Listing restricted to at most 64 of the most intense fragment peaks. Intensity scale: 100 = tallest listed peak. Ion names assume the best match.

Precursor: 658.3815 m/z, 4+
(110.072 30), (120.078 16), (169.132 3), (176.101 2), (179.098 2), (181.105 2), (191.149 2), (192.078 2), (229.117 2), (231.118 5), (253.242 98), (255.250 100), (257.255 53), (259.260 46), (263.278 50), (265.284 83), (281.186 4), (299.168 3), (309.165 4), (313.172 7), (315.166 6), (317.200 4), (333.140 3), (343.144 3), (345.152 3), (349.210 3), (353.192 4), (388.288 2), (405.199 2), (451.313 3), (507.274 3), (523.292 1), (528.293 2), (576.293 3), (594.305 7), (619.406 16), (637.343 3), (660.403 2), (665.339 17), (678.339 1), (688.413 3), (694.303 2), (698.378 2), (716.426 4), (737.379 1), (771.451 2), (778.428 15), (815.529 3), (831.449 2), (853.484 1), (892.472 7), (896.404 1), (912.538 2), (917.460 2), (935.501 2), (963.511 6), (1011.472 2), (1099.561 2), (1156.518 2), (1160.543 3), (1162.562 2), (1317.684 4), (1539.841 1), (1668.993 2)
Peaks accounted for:
H immonium	110.072
y1	451.313
b2	507.274
b3-H2O	576.293
b3	594.305
y3	619.406
a4	637.343
b4	665.339
b5	778.428
y5	815.529
b6	892.472
b7	963.511
Likeliest peptide: (tmtpro)-SDSALNAHGPEK(tmtpro)PVPAK(tmtpro)
Confidence: very strong
Modified residues: a TMTpro tag on the N-terminus, a TMTpro tag on K12 and a TMTpro tag on K17
Precursor mass error: -1.5 ppm
Protein match: DNA topoisomerase 2-alpha (TOP2A, P41515)
Protein positions: 1438-1454
Taxon: Cricetulus griseus
Precursor neutral mass: 2629.497 Da
Residues the ladder does not order: S1-D2, H8-K12, P13-V14, P15-A16

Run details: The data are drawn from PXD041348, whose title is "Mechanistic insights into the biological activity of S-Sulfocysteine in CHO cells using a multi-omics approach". The sample was sourced from Cricetulus griseus. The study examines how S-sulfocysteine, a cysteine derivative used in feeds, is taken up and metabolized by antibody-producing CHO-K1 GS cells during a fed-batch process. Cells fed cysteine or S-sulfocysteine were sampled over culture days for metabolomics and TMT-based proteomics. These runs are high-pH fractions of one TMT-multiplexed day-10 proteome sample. Protease for the digest: trypsin. The instrument was timsTOF Pro.